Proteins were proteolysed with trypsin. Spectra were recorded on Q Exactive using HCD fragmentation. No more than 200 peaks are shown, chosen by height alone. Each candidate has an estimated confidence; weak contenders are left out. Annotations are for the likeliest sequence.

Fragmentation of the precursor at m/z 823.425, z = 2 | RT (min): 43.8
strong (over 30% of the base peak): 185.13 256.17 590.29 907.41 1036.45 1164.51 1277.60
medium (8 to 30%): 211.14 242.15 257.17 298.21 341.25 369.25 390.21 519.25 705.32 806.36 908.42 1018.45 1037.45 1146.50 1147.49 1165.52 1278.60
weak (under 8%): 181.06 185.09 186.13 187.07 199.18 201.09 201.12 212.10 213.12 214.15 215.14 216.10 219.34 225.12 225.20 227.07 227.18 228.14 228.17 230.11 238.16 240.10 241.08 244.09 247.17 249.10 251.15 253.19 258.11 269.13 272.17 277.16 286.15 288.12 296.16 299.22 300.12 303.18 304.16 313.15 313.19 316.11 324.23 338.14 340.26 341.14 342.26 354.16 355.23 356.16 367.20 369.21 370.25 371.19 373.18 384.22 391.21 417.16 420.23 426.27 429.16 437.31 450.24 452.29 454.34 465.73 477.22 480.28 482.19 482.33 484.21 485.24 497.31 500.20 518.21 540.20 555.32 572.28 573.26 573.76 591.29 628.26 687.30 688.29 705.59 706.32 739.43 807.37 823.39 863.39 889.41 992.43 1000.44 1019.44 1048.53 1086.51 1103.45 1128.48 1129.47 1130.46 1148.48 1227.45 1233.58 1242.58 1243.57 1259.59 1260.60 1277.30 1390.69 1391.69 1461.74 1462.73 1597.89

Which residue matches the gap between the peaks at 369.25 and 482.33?
Between the peaks lies a gap of 113.08, matching leucine or isoleucine (L/I), for which the residue mass is 113.08.

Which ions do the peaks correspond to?
m/z 303.18: y2 +QR
m/z 390.21: y3 +S
m/z 519.25: y4 +E
m/z 590.29: y5 +A
m/z 705.32: y6 +D
m/z 806.36: y7 +T
m/z 907.41: y8 +T
m/z 1036.45: y9 +E
m/z 1164.51: y10 +Q
m/z 1277.60: y11 +L
m/z 1390.69: y12 +I
m/z 185.13: b2 +LA
m/z 256.17: b3 +A
m/z 369.25: b4 +I
m/z 482.33: b5 +L
m/z 739.43: b7 +QE
m/z 286.15: y2-17
m/z 373.18: y3-17
m/z 572.28: y5-18
m/z 573.26: y5-17
m/z 687.30: y6-18
m/z 688.29: y6-17
m/z 1018.45: y9-18
m/z 1146.50: y10-18
m/z 1147.49: y10-17
m/z 573.76: y10-18^2
m/z 1259.59: y11-18
m/z 238.16: b3-18
m/z 341.25: a4
m/z 454.34: a5
m/z 187.07: int. DA
m/z 199.18: int. IL-28
m/z 201.09: int. AE
m/z 214.15: int. LQ-28
m/z 216.10: int. SQ
m/z 227.18: int. IL
m/z 230.11: int. QE-28
m/z 240.10: int. QE-18
m/z 242.15: int. LQ
m/z 258.11: int. QE
m/z 288.12: int. TDA
m/z 298.21: int. AIL
m/z 316.11: int. DAE
m/z 355.23: int. ILQ
m/z 371.19: int. LQE
m/z 417.16: int. TDAE
m/z 426.27: int. AILQ
m/z 186.13: b2 isotope
m/z 257.17: b3 isotope
m/z 299.22: int. AIL isotope
m/z 342.26: a4 isotope
m/z 370.25: b4 isotope
m/z 391.21: y3 isotope
m/z 591.29: y5 isotope
m/z 706.32: y6 isotope
m/z 807.37: y7 isotope
m/z 908.42: y8 isotope
m/z 1037.45: y9 isotope
m/z 1148.48: y10-17 isotope
m/z 1165.52: y10 isotope
m/z 1260.60: y11-18 isotope
m/z 1278.60: y11 isotope
m/z 1391.69: y12 isotope

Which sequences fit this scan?
LAAILQETTDAESQR (firm)

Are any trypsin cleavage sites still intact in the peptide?
None present.

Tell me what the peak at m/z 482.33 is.
m/z 482.33, ion b5, the first 5 residues (LAAIL), charge 1+.

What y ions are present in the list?
y2, y3, y4, y5, y6, y7, y8, y9, y10, y11 and y12.